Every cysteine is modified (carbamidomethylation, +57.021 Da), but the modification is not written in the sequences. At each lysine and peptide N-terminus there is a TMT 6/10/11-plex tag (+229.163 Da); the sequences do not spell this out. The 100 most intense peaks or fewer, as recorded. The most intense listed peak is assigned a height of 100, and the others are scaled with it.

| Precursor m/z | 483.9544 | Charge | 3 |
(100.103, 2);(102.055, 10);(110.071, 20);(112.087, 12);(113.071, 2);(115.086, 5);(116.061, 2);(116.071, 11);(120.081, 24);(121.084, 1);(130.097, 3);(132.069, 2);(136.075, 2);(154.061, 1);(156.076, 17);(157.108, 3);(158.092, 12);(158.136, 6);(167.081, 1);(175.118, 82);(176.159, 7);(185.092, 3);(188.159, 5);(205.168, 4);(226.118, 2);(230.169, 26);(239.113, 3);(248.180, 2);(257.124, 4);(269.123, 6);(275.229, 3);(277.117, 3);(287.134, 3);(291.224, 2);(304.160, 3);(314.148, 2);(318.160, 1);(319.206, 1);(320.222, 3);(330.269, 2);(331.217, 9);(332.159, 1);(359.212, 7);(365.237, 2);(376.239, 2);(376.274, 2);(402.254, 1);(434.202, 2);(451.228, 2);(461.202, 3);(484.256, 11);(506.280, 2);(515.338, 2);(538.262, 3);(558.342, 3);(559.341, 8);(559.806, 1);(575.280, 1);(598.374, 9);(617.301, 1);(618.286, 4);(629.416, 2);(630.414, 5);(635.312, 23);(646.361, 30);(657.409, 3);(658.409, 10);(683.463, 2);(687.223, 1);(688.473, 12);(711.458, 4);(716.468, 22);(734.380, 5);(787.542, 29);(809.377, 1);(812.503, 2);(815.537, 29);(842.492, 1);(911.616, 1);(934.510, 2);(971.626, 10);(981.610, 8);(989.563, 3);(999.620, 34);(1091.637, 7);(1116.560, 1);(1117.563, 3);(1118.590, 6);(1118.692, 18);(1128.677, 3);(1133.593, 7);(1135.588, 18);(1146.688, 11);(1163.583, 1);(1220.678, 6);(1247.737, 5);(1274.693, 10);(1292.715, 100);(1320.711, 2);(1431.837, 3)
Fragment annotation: {"175.12": "y1", "304.16": "y2", "451.23": "y3", "226.12": "y3++", "538.26": "y4", "635.31": "y5", "318.16": "y5++", "734.38": "y6", "1091.64": "y7", "359.21": "b1", "716.47": "b2", "815.54": "b3", "999.62": "b5", "1146.69": "b6", "157.11": "y1-H2O", "158.09": "y1-NH3", "287.13": "y2-NH3", "434.20": "y3-NH3", "617.30": "y5-H2O", "618.29": "y5-NH3", "981.61": "b5-H2O", "1128.68": "b6-H2O", "331.22": "a1", "688.47": "a2", "787.54": "a3", "971.63": "a5", "1118.69": "a6", "167.08": "int PS-H2O", "185.09": "int PS", "277.12": "int FE", "314.15": "int PSF-H2O", "332.16": "int PSF", "461.20": "int PSFE", "102.06": "imm. E", "112.09": "imm. R-NH3", "120.08": "imm. F", "230.17": "whole tag", "121.08": "imm. F isotope"}
Match: EKVPSFER
P(correct): 99%
Next best: none close
Modifications: only the fixed ones
Molecular formula: C60[13C]8H110N14[15N]2O18
Calculated mass: 1448.8393 Da
Explained intensity: 52%
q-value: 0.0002
Stretches of unproven order: none

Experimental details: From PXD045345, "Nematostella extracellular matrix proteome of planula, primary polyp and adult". Sampled organism(s): Nematostella vectensis. The proteins underwent trypsin digestion. Spectra from Q Exactive.